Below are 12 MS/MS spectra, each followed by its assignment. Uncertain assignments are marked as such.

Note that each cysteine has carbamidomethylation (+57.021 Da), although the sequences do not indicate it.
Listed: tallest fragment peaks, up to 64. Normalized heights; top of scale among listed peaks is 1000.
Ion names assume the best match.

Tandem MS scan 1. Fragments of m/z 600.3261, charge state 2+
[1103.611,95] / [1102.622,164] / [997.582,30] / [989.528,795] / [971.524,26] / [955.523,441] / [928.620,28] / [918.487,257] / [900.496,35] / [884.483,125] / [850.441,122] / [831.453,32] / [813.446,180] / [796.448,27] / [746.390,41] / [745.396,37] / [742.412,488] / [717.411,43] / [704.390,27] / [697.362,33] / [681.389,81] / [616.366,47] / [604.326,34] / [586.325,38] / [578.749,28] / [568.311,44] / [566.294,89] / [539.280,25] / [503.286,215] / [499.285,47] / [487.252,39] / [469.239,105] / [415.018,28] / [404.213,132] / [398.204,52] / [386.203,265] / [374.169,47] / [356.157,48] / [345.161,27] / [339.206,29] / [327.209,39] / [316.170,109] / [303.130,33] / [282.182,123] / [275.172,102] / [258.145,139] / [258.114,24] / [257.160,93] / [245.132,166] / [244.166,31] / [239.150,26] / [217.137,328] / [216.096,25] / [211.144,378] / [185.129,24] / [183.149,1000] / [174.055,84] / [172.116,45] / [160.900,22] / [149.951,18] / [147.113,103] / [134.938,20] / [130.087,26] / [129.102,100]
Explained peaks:
* 147.11 = y1
* 275.17 = y2
* 404.21 = y3
* 742.41 = y6
* 813.45 = y7
* 884.48 = y8
* 955.52 = y9
* 245.13 = b2
* 316.17 = b3
* 796.45 = b8
* 129.10 = y1-H2O
* 130.09 = y1-NH3
* 257.16 = y2-H2O
* 258.15 = y2-NH3
* 386.20 = y3-H2O
* 217.14 = a2
* 282.18 = APL internal
Peptide: MLAAAPLQEQK - 99%

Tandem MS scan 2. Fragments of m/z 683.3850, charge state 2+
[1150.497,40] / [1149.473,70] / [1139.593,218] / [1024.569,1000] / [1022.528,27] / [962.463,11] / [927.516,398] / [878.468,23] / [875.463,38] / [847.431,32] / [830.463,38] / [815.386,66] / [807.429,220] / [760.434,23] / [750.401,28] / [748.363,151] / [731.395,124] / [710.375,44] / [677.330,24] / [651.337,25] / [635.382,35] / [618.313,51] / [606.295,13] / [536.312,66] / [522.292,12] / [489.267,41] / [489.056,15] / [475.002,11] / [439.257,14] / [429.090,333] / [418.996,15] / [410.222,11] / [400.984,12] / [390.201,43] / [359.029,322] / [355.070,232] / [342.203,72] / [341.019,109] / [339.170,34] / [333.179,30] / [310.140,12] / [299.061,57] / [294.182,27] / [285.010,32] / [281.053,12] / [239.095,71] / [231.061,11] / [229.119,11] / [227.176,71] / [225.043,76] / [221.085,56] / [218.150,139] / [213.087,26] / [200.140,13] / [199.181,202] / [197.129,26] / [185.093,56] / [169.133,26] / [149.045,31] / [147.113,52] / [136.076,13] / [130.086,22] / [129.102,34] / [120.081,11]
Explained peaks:
* 147.11 = y1
* 218.15 = y2
* 333.18 = y3
* 390.20 = y4
* 489.27 = y5
* 618.31 = y6
* 731.40 = y7
* 830.46 = y8
* 927.52 = y9
* 1024.57 = y10
* 1139.59 = y11
* 227.18 = b2
* 342.20 = b3
* 439.26 = b4
* 536.31 = b5
* 635.38 = b6
* 129.10 = y1-H2O
* 130.09 = y1-NH3
* 200.14 = y2-H2O
* 199.18 = a2
* 169.13 = PV-CO internal
* 185.09 = DP-CO internal
* 197.13 = PV internal
* 213.09 = DP internal
* 229.12 = LD internal
* 294.18 = PPV internal
* 310.14 = DPP internal
Peptide: ILDPPVLEVGN[+0.9840]AK - 99%

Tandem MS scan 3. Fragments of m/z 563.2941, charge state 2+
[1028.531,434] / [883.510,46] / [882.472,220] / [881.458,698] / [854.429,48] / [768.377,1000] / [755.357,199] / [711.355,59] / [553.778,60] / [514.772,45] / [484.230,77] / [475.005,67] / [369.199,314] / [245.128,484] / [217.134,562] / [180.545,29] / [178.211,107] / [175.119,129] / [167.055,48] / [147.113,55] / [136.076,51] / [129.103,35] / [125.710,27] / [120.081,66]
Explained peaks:
* 175.12 = y1
* 369.20 = y3
* 484.23 = y4
* 711.36 = y6
* 768.38 = y7
* 881.46 = y8
* 1028.53 = y9
* 514.77 = y9++
* 245.13 = b2
* 217.13 = a2
* 120.08 = imm. F
Peptide: PFIGNLDGHR - 99%

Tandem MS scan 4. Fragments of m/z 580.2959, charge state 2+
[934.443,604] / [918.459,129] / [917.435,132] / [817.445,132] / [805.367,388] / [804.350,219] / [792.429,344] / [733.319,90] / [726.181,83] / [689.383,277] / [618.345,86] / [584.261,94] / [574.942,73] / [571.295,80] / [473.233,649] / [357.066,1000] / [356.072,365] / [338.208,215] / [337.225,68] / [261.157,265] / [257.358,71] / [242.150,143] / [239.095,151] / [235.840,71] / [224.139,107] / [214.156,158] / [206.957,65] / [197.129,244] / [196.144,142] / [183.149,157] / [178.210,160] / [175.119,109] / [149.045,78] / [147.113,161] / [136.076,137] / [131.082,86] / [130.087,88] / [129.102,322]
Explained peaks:
* 147.11 = y1
* 261.16 = y2
* 473.23 = y4
* 733.32 = y6
* 804.35 = y7
* 917.44 = y8
* 242.15 = b2
* 129.10 = y1-H2O
* 130.09 = y1-NH3
* 584.26 = y5-H2O
* 224.14 = b2-H2O
* 337.23 = b3-H2O
* 338.21 = b3-NH3
* 214.16 = a2
Peptide: QLLAMEPDNK selected as M+1 - 99%

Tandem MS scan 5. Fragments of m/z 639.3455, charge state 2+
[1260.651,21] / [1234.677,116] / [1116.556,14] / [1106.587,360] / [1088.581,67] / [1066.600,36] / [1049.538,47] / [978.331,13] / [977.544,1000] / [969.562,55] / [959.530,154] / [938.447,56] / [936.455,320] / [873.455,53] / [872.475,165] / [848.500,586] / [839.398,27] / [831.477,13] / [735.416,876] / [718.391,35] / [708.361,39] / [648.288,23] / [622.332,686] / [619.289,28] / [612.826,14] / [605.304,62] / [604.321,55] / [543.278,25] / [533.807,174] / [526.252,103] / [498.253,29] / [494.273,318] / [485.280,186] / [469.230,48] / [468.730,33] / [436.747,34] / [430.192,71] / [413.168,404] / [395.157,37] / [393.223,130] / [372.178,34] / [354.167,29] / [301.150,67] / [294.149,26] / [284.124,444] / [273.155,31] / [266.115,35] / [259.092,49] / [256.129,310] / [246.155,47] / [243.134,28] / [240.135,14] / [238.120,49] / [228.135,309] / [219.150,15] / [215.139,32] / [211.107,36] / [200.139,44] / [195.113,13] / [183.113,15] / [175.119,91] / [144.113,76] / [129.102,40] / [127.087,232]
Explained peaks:
* 175.12 = y1
* 246.16 = y2
* 393.22 = y3
* 494.27 = y4
* 622.33 = y5
* 735.42 = y6
* 848.50 = y7
* 977.54 = y8
* 1106.59 = y9
* 301.15 = b2
* 430.19 = b3
* 543.28 = b4
* 604.32 = y5-H2O
* 605.30 = y5-NH3
* 718.39 = y6-NH3
* 831.48 = y7-NH3
* 959.53 = y8-H2O
* 1088.58 = y9-H2O
* 284.12 = b2-NH3
* 413.17 = b3-NH3
* 526.25 = b4-NH3
* 144.11 = a1
* 273.16 = a2
* 215.14 = EL-CO internal
* 243.13 = EL internal
* 259.09 = EE internal
* 354.17 = EEL-H2O internal
* 372.18 = EEL internal
Peptide: [+43.0058]-KEELLQTFAR - 90%

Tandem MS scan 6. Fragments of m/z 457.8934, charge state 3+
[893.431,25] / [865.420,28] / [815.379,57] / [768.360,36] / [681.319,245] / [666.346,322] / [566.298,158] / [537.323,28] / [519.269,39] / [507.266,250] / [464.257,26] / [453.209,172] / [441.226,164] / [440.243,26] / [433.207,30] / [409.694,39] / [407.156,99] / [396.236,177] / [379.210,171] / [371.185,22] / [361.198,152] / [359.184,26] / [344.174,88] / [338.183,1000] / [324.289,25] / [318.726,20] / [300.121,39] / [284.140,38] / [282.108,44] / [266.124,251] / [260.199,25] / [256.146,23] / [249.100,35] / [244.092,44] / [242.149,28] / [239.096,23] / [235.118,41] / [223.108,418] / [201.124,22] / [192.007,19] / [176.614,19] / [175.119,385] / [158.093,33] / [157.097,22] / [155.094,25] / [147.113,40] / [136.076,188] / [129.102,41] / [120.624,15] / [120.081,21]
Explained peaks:
* 175.12 = y1
* 338.18 = y2
* 453.21 = y3
* 566.30 = y4
* 681.32 = y5
* 768.36 = y6
* 865.42 = y7
* 433.21 = y7++
* 266.12 = b2
* 379.21 = b3
* 507.27 = b4
* 158.09 = y1-NH3
* 249.10 = b2-NH3
* 361.20 = b3-H2O
* 242.15 = QL internal
* 282.11 = PSD-H2O internal
* 300.12 = PSD internal
* 136.08 = imm. Y
Peptide: HQLQPSDIN[+0.9840]YR - 99%

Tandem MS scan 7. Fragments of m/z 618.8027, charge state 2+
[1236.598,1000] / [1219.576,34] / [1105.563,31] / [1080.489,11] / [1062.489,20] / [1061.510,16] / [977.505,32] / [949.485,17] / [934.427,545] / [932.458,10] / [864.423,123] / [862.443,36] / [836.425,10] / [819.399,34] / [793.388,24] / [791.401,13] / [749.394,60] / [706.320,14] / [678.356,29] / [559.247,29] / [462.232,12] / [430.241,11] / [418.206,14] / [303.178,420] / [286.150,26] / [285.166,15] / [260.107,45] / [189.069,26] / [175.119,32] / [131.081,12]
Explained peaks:
* 175.12 = y1
* 303.18 = y2
* 418.21 = y3
* 678.36 = y5
* 793.39 = y6
* 949.49 = y7
* 559.25 = b5
* 706.32 = b6
* 819.40 = b7
* 934.43 = b8
* 1062.49 = b9
* 285.17 = y2-H2O
* 286.15 = y2-NH3
* 932.46 = y7-NH3
* 1061.51 = y8-NH3
* 131.08 = a2
* 791.40 = a7
* 1236.60 = prec
Peptide: SAERDFIDQR - 99%

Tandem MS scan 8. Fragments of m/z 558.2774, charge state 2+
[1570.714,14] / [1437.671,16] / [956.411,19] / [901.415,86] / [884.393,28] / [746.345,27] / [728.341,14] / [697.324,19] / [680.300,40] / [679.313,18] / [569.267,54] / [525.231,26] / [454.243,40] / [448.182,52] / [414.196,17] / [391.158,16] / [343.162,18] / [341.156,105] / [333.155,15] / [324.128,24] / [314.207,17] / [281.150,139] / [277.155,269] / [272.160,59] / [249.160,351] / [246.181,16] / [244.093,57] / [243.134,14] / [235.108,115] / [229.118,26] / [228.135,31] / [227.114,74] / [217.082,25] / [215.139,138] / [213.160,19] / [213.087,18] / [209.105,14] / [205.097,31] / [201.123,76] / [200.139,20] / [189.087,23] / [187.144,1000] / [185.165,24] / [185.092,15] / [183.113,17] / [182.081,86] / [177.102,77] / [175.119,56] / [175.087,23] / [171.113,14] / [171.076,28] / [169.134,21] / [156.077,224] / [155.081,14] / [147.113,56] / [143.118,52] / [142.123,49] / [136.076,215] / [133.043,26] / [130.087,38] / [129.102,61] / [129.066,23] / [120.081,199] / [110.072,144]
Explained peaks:
* 156.08 = y1
* 227.11 = y2
* 341.16 = y3
* 454.24 = y4
* 569.27 = y5
* 697.32 = y6
* 901.42 = y8
* 215.14 = b2
* 272.16 = b3
* 209.11 = y2-H2O
* 324.13 = y3-NH3
* 679.31 = y6-H2O
* 680.30 = y6-NH3
* 884.39 = y8-NH3
* 187.14 = a2
* 143.12 = IG-CO internal
* 171.11 = IG internal
* 177.10 = GF-CO internal
* 200.14 = IN-CO internal
* 201.12 = DI-CO internal
* 205.10 = GF internal
* 228.14 = IN internal
* 229.12 = DI internal
* 244.09 = QD internal
* 333.16 = GFQ internal
* 343.16 = DIN internal
* 391.16 = FQD internal
* 414.20 = DINA internal
* 448.18 = GFQD internal
* 110.07 = imm. H
* 120.08 = imm. F
Peptide: TIGFQDINAH - 99%

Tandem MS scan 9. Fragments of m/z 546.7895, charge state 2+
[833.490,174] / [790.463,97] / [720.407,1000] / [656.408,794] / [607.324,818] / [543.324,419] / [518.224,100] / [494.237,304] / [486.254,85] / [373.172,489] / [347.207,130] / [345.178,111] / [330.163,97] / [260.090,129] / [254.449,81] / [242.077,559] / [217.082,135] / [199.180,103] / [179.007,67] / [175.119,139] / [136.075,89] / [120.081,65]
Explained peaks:
* 175.12 = y1
* 347.21 = y3
* 494.24 = y4
* 607.32 = y5
* 720.41 = y6
* 833.49 = y7
* 260.09 = b2
* 373.17 = b3
* 486.25 = b4
* 543.32 = y5-CH4SO
* 656.41 = y6-CH4SO
* 242.08 = b2-H2O
* 345.18 = a3
Peptide: [+43.0058]-SEIIIM[+15.9949]ATR - 90%

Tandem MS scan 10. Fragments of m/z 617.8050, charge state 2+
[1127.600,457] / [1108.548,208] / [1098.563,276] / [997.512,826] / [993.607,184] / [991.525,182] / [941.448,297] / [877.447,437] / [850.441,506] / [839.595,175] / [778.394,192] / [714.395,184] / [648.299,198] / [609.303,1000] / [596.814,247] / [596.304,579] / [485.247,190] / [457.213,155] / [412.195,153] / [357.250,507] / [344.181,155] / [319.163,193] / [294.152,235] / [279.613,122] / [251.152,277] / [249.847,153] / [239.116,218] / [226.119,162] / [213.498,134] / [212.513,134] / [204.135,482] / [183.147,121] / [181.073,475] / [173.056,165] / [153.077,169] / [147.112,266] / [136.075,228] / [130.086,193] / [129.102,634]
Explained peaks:
* 147.11 = y1
* 181.07 = b1
* 294.15 = b2
* 457.21 = b3
* 778.39 = b6
* 941.45 = b7
* 129.10 = y1-H2O
* 130.09 = y1-NH3
* 877.45 = y7-CH4SO
* 153.08 = a1
* 609.30 = prec-NH3++
* 485.25 = LYHA internal
* 136.08 = imm. Y
Peptide: [+43.0058]-HLYHALYM[+15.9949]K - 55% / another sequence or form - 45%

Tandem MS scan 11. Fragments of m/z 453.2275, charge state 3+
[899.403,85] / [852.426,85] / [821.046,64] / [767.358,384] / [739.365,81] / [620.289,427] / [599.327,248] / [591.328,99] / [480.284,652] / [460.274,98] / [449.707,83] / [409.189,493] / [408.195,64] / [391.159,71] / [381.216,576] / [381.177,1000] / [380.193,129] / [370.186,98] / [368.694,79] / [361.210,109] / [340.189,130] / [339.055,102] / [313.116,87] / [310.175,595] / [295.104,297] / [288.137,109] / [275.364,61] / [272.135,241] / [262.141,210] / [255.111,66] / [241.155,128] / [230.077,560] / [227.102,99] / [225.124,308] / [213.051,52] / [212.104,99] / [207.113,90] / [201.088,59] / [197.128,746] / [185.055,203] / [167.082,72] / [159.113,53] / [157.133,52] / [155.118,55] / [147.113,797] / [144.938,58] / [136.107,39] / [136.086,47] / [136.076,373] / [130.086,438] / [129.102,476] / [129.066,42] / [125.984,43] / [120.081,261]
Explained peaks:
* 147.11 = y1
* 262.14 = y2
* 361.21 = y3
* 460.27 = y4
* 591.33 = y5
* 852.43 = y7
* 272.14 = b2
* 409.19 = b3
* 620.29 = b5
* 767.36 = b6
* 449.71 = b7++
* 129.10 = y1-H2O
* 130.09 = y1-NH3
* 255.11 = b2-NH3
* 739.37 = a6
* 120.08 = imm. F
Peptide: N[+0.9840]RHPNFMVVDK - 99%

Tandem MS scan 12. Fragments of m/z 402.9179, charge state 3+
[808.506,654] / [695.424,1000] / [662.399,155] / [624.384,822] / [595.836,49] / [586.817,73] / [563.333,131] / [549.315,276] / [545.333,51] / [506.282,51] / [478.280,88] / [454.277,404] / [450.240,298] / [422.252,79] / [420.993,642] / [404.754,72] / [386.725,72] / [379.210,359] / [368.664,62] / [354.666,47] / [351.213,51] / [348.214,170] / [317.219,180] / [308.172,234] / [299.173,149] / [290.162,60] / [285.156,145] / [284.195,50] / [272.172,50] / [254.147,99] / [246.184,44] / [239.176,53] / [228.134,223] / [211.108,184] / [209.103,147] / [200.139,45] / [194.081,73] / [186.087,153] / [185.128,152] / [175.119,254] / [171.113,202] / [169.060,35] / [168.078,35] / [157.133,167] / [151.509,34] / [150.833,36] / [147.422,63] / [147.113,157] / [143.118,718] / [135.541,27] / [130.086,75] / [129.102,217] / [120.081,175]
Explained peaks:
* 147.11 = y1
* 246.18 = y2
* 317.22 = y3
* 454.28 = y4
* 624.38 = y6
* 695.42 = y7
* 348.21 = y7++
* 808.51 = y8
* 404.75 = y8++
* 228.13 = b2
* 285.16 = b3
* 129.10 = y1-H2O
* 130.09 = y1-NH3
* 211.11 = b2-NH3
* 200.14 = a2
* 143.12 = GI-CO internal
* 157.13 = LA-CO internal
* 171.11 = GI internal
* 185.13 = LA internal
* 186.09 = QG internal
* 209.10 = HA internal
* 284.20 = GIL internal
* 299.17 = QGI internal
* 308.17 = GIH internal
* 379.21 = AGIH internal
Peptide: VQGILAGIHAVK selected as M+1 - 99%

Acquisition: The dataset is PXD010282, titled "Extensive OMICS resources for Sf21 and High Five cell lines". The study's record names Spodoptera frugiperda and Trichoplusia ni. Peptides were generated by digestion with trypsin. Processing: isotope clusters collapsed and converted to charge 1; other peaks left as measured.